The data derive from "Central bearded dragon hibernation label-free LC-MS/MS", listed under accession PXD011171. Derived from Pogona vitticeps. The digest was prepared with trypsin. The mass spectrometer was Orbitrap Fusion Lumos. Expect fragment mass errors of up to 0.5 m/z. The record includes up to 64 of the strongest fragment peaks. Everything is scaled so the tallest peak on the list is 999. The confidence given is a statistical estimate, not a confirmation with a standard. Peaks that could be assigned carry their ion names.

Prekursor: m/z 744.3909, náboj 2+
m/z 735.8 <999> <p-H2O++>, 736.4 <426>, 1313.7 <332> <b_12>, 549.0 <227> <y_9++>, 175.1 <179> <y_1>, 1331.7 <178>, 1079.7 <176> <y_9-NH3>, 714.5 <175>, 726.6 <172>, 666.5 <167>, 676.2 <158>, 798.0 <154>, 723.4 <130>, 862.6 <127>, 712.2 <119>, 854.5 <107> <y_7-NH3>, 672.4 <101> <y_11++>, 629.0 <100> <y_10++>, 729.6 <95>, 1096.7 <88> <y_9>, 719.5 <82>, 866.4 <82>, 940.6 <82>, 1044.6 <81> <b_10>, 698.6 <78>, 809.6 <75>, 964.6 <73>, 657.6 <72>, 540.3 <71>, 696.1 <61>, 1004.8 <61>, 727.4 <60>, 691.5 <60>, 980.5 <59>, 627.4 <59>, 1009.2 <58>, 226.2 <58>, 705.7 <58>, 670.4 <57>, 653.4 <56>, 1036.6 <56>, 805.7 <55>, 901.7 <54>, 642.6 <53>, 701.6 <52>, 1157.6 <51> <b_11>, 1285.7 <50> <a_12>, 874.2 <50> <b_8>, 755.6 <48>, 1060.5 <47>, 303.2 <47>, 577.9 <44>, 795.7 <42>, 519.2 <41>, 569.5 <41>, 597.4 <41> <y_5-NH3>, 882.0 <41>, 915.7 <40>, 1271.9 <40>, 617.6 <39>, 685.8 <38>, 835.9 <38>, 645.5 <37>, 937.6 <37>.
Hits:
- SGSC[+57.0215]PKEQAVLRR (confidence 0.99)
Error: -0.1 ppm | Residues whose order the peaks leave open: S1-G2, P5-Q8, A9-V10